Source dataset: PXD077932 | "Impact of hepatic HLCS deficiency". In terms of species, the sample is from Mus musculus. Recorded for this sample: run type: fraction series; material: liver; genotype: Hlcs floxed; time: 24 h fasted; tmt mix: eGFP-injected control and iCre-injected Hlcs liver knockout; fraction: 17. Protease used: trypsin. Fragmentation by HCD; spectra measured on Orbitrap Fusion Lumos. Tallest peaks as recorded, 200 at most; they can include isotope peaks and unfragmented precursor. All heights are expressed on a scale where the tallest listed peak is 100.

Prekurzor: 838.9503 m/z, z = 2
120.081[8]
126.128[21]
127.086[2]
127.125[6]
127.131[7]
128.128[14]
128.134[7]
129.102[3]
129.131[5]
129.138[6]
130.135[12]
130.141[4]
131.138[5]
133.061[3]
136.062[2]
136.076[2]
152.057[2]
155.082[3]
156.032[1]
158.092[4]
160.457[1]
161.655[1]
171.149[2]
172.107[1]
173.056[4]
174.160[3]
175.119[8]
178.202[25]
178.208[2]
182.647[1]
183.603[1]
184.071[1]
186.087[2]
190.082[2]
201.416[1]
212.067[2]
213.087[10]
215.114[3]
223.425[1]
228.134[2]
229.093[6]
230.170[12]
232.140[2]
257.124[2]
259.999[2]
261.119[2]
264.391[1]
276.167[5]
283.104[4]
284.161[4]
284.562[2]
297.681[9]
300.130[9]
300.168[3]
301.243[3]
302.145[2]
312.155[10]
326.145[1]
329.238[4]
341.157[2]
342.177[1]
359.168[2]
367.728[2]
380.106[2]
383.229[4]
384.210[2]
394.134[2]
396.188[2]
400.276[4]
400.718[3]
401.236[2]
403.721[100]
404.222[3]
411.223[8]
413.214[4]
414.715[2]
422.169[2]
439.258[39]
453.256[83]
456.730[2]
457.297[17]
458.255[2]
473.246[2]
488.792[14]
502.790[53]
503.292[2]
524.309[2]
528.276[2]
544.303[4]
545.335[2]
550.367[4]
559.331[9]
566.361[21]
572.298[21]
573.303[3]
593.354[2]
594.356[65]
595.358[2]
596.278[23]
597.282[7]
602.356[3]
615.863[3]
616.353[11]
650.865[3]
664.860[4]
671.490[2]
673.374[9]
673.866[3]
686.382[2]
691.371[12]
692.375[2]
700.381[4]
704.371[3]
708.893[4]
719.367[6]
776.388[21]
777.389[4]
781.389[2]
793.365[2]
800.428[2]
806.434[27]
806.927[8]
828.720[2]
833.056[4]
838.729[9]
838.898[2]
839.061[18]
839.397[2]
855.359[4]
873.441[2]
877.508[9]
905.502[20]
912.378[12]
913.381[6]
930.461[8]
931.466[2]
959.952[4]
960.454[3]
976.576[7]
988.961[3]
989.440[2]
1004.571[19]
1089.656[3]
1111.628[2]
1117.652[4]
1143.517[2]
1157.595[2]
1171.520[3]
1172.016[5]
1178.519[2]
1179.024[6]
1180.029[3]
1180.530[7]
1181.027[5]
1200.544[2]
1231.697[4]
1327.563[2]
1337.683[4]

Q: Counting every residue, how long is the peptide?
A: The peptide is 15 residues long.

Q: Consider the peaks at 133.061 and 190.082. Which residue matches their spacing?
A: It works out to 57.021, which fits glycine (G) (residue mass 57.021).

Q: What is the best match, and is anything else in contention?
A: [TMT6plex]-VAGHPDVVINNAAGN, probability 0.99

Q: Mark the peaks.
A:
* 126.13 = tag reporter
* 127.13 = tag reporter
* 127.13 = tag reporter
* 128.13 = tag reporter
* 128.13 = tag reporter
* 129.13 = tag reporter
* 129.14 = tag reporter
* 130.14 = tag reporter
* 130.14 = tag reporter
* 131.14 = tag reporter
* 133.06 = y1
* 173.06 = y2-NH3
* 190.08 = y2
* 230.17 = intact tag
* 257.12 = NAA internal
* 261.12 = y3
* 300.13 = NNA internal
* 301.24 = a1
* 312.16 = PDV internal
* 329.24 = b1
* 342.18 = INN internal
* 400.28 = b2
* 411.22 = PDVV internal
* 413.21 = INNA internal
* 453.26 = b7++
* 457.30 = b3
* 502.79 = b8++
* 503.29 = b8++ M+1
* 524.31 = PDVVI internal
* 559.33 = b9++
* 566.36 = a4
* 594.36 = b4
* 595.36 = b4 M+1
* 616.35 = b10++
* 664.86 = b11-NH3++
* 673.37 = b11++
* 700.38 = b12-NH3++
* 708.89 = b12++
* 806.43 = b6
* 877.51 = a7
* 905.50 = b7
* 976.58 = a8
* 1004.57 = b8
* 1089.66 = a9
* 1117.65 = b9
* 1231.70 = b10

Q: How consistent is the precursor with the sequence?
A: The calculated m/z comes out at 838.9495, for an error of +0.9 ppm.

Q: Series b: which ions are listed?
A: b1, b2, b3, b4, b6, b7, b8, b9, b10, b11 and b12.